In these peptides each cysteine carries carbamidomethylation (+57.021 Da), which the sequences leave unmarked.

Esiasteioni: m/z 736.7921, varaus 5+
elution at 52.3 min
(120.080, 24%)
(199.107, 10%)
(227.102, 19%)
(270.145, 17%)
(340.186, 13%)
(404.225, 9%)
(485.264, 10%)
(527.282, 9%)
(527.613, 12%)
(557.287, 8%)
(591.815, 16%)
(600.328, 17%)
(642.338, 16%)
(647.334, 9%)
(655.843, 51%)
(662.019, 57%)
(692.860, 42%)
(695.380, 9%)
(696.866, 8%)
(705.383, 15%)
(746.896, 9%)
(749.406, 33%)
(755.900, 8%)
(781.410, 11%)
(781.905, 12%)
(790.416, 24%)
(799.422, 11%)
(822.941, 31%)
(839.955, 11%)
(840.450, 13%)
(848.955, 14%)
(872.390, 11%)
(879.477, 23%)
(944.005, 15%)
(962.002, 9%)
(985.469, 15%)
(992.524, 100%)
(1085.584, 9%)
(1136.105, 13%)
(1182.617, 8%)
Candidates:
1. LGDKIHGFTVNQVTSVPELFLTAVKLTHDDTGAR (99%)
Molecular formula: C164H263N45O51 | Theoretical neutral mass: 3678.9370 Da | Protein: Presequence protease, mitochondrial (PITRM1, Q5JRX3) | Observed mass: 3678.924 Da
Peak labels:
* 992.524 = y18 2+
* 662.019 = y18 3+
* 655.843 = b12 2+
* 692.860 = y13 2+
* 749.406 = y14 2+
* 822.941 = y15 2+
* 790.416 = b15-H2O 2+
* 120.080 = Imm-F
* 879.477 = y16 2+
* 227.102 = internal PE
* 591.815 = b11 2+
* 642.338 = y12 2+
* 705.383 = b13 2+
* 985.469 = y9
* 944.005 = y17 2+
* 848.955 = b16 2+
* 340.186 = internal PEL
* 840.450 = b16-NH3 2+
* 1136.105 = y21 2+
* 872.390 = y8
* 839.955 = b16-H2O 2+
* 799.422 = b15 2+
* 199.107 = b4-NH3 2+
* 485.264 = b9 2+
* 962.002 = b18 2+
* 1085.584 = y20 2+
* 746.896 = b14-H2O 2+
* 404.225 = y4
* 647.334 = b12-NH3 2+
* 557.287 = y10 2+
* 755.900 = b14 2+
* 1182.617 = b11
* 696.866 = b13-NH3 2+

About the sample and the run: Species of origin: Homo sapiens. Proteins were digested with trypsin. Fragmentation technique: HCD.